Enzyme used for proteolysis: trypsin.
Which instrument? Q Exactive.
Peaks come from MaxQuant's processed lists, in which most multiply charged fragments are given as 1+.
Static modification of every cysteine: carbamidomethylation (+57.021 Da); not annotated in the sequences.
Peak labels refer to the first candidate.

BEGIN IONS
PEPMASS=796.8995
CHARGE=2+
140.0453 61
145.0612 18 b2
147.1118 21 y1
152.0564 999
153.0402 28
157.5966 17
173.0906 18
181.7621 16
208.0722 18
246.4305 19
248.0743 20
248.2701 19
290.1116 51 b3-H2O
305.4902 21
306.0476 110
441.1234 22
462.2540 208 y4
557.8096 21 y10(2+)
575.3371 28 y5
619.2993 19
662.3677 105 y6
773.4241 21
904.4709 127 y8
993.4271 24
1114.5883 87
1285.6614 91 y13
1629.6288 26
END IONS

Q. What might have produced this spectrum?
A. GSYGGGPINQSIN(deam)SIK
Estimated confidence: probable

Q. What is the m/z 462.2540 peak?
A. You are looking at y4 at m/z 462.2540, which corresponds to the last 4 residues (NSIK), charge 1+.